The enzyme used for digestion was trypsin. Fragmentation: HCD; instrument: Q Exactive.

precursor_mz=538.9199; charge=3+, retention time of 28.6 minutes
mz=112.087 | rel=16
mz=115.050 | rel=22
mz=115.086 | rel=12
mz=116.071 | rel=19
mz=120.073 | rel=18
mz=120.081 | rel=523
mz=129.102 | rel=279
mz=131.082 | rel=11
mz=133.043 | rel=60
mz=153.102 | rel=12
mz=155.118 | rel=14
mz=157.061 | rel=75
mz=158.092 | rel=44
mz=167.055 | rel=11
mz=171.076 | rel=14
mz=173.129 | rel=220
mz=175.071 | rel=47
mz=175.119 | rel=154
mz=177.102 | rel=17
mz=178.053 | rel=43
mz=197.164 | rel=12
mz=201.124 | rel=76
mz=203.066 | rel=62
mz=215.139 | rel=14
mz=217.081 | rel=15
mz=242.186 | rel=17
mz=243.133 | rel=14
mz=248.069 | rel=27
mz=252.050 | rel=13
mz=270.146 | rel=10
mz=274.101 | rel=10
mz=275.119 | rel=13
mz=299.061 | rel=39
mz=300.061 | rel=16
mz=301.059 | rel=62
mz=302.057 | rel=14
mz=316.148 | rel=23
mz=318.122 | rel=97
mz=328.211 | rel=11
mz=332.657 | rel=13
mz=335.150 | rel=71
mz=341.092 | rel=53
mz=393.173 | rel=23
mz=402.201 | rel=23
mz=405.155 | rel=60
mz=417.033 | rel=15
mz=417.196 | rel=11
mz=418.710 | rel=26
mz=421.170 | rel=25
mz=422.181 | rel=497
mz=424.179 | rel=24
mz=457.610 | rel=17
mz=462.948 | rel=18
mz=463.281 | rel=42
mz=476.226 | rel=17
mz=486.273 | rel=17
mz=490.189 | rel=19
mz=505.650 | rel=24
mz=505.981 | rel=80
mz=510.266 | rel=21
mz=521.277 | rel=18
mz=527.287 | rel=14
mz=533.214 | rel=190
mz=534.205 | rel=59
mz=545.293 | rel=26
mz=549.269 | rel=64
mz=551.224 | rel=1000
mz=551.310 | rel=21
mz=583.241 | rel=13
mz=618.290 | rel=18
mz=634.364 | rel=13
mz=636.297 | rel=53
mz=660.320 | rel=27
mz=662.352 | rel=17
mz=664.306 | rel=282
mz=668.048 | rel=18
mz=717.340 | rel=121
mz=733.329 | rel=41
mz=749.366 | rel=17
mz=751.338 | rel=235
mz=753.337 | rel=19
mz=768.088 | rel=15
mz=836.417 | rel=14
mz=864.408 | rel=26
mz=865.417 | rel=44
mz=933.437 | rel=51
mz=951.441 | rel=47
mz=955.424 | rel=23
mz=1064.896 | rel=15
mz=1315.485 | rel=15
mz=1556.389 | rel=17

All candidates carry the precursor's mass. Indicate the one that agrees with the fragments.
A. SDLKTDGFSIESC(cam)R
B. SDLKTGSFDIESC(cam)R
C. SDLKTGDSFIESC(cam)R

Answer: A

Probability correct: 99%
Marked peaks: 112.087 is immonium R-NH3, 120.081 is immonium F, 133.043 is immonium C(cam), 158.092 is y1-NH3, 173.129 is internal-SI-CO, 175.071 is a2, 175.119 is y1, 201.124 is internal-SI, 203.066 is b2, 215.139 is internal-IE-CO, 217.081 is internal-TD, 242.186 is internal-LK, 243.133 is internal-IE, 248.069 is internal-SC(cam), 274.101 is internal-TDG, 316.148 is b3, 318.122 is y2-NH3, 332.657 is y5++, 335.150 is y2, 402.201 is internal-KTDG, 405.155 is y3-NH3, 417.196 is internal-SIES, 421.170 is internal-TDGF, 422.181 is y3, 476.226 is b9++, 527.287 is b5-H2O, 533.214 is y4-H2O, 545.293 is b5, 551.224 is y4, 660.320 is b6, 664.306 is y5, 717.340 is b7, 733.329 is y6-H2O, 751.338 is y6, 836.417 is a8, 864.408 is b8, 933.437 is b9-H2O, 951.441 is b9, 955.424 is y8